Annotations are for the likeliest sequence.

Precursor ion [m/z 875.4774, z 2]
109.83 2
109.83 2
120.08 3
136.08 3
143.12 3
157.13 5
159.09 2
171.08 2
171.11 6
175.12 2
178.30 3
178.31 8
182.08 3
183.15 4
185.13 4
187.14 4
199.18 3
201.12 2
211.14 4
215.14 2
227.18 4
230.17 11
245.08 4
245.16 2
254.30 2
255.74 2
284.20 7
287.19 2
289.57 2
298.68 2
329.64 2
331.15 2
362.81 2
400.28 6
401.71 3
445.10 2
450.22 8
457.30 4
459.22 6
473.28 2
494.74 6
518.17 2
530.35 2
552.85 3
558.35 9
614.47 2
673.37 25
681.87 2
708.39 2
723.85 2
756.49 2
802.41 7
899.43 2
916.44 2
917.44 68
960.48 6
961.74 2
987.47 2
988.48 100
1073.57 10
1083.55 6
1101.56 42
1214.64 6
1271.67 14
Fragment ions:
182.08  y1 +Y
287.19  b1 +(tmt)-G
400.28  b2 +L
457.30  b3 +G
558.35  b4 +T
673.37  b5 +D
802.41  b6 +E
917.44  b7 +D
988.48  b8 +A
1101.56  b9 +I
1214.64  b10 +I
1271.67  b11 +G
899.43  b7-H2O
1083.55  b9-H2O
530.35  a4
960.48  a8
1073.57  a9
143.12  internal LG-CO
157.13  internal AI-CO
171.11  internal LG
185.13  internal AI
199.18  internal II-CO
227.18  internal II
245.08  internal DE
284.20  internal IIG
136.08  immonium Y
230.17  tag ion
Assignment: (tmt)-GLGTDEDAIIGILAY - 99%
Formula: C76[13C]4H129N16[15N]O26
Theoretical neutral mass: 1748.9399 Da
Protein's organism: Mus musculus
Observed mass: 1748.940 Da

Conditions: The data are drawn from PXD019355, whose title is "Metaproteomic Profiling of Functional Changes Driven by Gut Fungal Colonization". Biological source: Mus musculus. Gnotobiotic mice were colonized with a bacterial consortium, a fungal consortium, both, or kept germ-free to study how gut fungi change the host proteome. Jejunal tissue was analysed with TMT 6-plex labelling, with several samples mixed in each run. Conditions of this sample: material: jejunal tissue. The proteins had been digested by trypsin. Mass spectrometer: Orbitrap Fusion Lumos. Fragmentation method: HCD.